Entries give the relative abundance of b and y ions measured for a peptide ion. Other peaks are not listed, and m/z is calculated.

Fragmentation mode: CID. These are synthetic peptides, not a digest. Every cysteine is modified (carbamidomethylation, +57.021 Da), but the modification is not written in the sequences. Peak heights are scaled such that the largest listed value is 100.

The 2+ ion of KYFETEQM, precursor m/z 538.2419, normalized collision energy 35
278.117 | 25% [y2]
284.642 | 1% [b4 2+]
292.166 | 12% [b2]
399.687 | 10% [b6 2+]
407.159 | 17% [y3]
439.234 | 31% [b3]
463.716 | 66% [b7 2+]
508.207 | 44% [y4]
568.277 | 53% [b4]
637.250 | 20% [y5]
669.324 | 39% [b5]
784.318 | 13% [y6]
798.367 | 69% [b6]
926.425 | 100% [b7]
947.382 | 1% [y7]

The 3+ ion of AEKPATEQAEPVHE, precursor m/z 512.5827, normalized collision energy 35
201.087 | 13% [b2]
241.124 | 12% [y4 2+]
285.119 | 4% [y2]
299.663 | 2% [b6 2+]
305.645 | 3% [y5 2+]
329.182 | 13% [b3]
341.164 | 9% [y6 2+]
364.185 | 21% [b7 2+]
384.188 | 7% [y3]
405.193 | 31% [y7 2+]
426.235 | 3% [b4]
428.214 | 53% [b8 2+]
463.733 | 60% [b9 2+]
481.241 | 100% [y4]
497.272 | 14% [b5]
520.238 | 4% [y9 2+]
528.254 | 36% [b10 2+]
598.320 | 14% [b6]
604.283 | 34% [y11 2+]
610.283 | 49% [y5]
626.314 | 33% [b12 2+]
668.331 | 67% [y12 2+]
681.320 | 70% [y6]
694.844 | 8% [b13 2+]
727.362 | 30% [b7]
809.379 | 17% [y7]
855.421 | 11% [b8]
926.458 | 5% [b9]
1055.500 | 3% [b10]

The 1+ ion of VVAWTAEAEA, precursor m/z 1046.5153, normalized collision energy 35
456.261 | 1% [b4]
557.308 | 2% [b5]
591.262 | 5% [y6]
628.345 | 6% [b6]
757.388 | 20% [b7]
777.341 | 7% [y7]
828.425 | 43% [b8]
848.378 | 6% [y8]
957.468 | 100% [b9]